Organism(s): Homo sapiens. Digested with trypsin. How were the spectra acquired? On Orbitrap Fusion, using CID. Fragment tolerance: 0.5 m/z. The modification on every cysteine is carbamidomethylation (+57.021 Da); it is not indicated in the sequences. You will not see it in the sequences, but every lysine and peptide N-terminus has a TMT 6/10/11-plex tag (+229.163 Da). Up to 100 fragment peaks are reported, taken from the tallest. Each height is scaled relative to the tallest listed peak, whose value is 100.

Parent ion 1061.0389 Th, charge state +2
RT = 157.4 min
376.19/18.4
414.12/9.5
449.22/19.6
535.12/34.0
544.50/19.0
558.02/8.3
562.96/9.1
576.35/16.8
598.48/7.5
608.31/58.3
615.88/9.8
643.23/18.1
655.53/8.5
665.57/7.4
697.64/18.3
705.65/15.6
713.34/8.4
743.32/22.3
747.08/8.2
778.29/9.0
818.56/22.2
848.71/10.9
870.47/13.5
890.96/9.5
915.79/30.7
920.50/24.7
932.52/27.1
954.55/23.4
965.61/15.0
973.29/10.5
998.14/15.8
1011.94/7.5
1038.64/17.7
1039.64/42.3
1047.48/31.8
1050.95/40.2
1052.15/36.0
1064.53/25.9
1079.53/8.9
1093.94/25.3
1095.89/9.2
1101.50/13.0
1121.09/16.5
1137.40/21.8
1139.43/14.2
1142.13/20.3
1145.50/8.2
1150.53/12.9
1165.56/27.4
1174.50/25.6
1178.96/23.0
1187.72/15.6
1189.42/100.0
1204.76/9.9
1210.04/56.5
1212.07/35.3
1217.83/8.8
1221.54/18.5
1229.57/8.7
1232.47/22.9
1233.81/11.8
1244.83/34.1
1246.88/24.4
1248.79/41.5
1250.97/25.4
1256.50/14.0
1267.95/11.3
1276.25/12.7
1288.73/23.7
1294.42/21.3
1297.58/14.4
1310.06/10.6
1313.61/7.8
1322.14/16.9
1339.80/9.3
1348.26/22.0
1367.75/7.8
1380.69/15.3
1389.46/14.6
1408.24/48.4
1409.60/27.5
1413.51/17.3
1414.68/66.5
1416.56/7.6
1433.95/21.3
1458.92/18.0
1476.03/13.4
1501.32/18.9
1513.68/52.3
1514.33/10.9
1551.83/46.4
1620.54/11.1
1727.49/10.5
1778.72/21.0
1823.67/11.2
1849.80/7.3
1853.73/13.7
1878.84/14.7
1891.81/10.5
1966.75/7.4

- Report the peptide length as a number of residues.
  14 amino acid residues.

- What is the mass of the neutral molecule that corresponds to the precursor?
  Using (m/z − 1.00728) × 2, the mass is 2120.063 Da.

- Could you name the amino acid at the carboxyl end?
  Lysine (K).

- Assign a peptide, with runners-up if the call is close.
  LLNCSDFAFTDMTK (0.95)

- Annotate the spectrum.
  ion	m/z
y1	376.19
y3	608.31
b4-17	713.34
b6	932.52
b7	1079.53
b8	1150.53
y8	1189.42
b9	1297.58
b10-18	1380.69
b11	1513.68
y11	1551.83
y13	1778.72

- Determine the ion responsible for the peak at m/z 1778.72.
  The identity of the m/z 1778.72 peak is y13: the last 13 residues (LNCSDFAFTDMTK), charge 1+.

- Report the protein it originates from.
  Vacuolar protein sorting-associated protein 33B (VPS33B, Q9H267), residues 543 to 556.